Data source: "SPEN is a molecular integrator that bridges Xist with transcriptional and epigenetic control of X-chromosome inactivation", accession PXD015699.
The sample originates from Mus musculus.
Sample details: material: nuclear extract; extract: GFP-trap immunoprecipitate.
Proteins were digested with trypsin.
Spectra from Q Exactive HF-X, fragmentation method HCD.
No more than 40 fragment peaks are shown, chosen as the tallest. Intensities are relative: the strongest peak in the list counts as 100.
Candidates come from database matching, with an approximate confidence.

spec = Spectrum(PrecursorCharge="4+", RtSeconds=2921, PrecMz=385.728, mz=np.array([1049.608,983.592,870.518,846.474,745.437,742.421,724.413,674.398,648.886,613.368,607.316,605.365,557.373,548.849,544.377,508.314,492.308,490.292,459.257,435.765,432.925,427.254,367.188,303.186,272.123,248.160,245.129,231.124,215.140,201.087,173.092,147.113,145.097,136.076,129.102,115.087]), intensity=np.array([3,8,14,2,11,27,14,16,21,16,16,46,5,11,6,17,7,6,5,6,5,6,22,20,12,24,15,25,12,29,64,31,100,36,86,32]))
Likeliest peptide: ATAAELLKHPFLTK 99%
PTMs: none; Molecular formula: C72H118N18O19; Intensity explained: 77%; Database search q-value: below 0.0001; Source protein: Serine/threonine-protein kinase PAK 4 (Pak4, Q8BTW9); Location: 563-576; Species: Mus musculus; Neutral mass: 1538.883 Da; Order not shown by the fragments: F11-L12
Identified fragments: 129.10 y1-H2O | 145.10 a2 | 147.11 y1 | 173.09 b2 | 201.09 internal AE | 215.14 internal LT | 245.13 internal PF | 248.16 y2 | 272.12 internal AAE | 303.19 y5++ | 427.25 y7-NH3++ | 432.93 y11+++ | 435.77 y7++ | 459.26 b9-H2O++ | 490.29 y13+++ | 492.31 y8++ | 508.31 y4 | 548.85 y9++ | 605.37 y5 | 613.37 y10++ | 648.89 y11++ | 724.41 y6-H2O | 742.42 y6 | 870.52 y7 | 983.59 y8